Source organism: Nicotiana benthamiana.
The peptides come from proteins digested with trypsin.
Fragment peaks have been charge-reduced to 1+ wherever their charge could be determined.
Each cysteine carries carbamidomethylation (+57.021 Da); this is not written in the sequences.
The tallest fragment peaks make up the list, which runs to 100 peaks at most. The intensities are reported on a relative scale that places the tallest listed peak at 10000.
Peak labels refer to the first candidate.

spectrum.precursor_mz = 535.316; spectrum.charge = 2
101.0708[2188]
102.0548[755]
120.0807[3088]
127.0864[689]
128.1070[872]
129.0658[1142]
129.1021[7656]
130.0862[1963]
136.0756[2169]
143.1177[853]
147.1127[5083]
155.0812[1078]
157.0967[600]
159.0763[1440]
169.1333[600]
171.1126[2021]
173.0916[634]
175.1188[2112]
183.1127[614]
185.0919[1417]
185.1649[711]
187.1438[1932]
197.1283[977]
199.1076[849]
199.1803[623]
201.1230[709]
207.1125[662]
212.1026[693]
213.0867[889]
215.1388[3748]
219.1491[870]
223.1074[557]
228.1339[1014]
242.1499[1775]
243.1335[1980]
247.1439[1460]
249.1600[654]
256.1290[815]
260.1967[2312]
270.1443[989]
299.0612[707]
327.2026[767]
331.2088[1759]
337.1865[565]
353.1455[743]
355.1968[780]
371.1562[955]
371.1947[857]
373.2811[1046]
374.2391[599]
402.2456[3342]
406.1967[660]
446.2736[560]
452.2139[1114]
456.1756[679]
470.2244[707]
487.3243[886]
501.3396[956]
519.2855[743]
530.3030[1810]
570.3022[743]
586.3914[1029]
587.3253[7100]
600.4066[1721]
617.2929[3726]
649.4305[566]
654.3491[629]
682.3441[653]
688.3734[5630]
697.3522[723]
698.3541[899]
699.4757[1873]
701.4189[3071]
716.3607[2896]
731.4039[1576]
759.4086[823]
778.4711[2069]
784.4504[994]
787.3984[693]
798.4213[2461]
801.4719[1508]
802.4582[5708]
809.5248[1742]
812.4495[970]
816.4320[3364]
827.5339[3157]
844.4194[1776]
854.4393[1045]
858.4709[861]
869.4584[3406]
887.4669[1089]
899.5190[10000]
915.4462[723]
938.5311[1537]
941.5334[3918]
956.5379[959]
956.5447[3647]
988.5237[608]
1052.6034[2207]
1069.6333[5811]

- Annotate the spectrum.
  129.1021 y1-H2O; 130.0862 y1-NH3; 143.1177 a2; 147.1127 y1; 171.1126 b2; 374.2391 y4; 487.3243 y5; 586.3914 y6; 701.4189 y7; 784.4504 y8-H2O; 802.4582 y8; 899.5190 y9; 938.5311 y10-H2O; 956.5379 y10

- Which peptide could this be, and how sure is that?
  LGPTDVIAGVK
Confidence: secure, 99%